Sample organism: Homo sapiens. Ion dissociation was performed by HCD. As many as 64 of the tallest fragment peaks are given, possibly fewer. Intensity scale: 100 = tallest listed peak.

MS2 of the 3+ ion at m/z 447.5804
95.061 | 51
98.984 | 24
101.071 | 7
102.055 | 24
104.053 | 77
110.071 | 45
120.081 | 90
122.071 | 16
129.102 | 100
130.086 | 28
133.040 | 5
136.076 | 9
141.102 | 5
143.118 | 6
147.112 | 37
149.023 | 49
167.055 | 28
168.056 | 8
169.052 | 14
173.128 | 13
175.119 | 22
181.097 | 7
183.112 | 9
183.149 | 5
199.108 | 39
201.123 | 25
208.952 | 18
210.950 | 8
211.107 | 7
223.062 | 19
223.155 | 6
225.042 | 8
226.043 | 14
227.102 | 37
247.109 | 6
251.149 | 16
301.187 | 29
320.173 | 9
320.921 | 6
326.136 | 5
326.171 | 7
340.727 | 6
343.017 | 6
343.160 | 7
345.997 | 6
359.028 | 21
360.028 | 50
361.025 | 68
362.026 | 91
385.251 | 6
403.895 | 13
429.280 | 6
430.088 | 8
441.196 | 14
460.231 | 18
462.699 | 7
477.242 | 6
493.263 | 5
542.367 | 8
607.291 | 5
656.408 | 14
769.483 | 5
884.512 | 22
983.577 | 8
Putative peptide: MPEVDLNLKGPK
Certainty: 99%
Elemental formula: C59H101N15O18S | Monoisotopic mass: 1339.7170 Da | Error: +1.8 ppm | Explained intensity: 28% | Organism: Homo sapiens | Neutral mass: 1339.719 Da
What each peak is:
102.055  imm. E
104.053  imm. M
129.102  y1-18
130.086  y1-17
147.112  y1
301.187  y3
385.251  y7^2
403.895  y11^3
429.280  y4
542.367  y5
656.408  y6
769.483  y7
884.512  y8
983.577  y9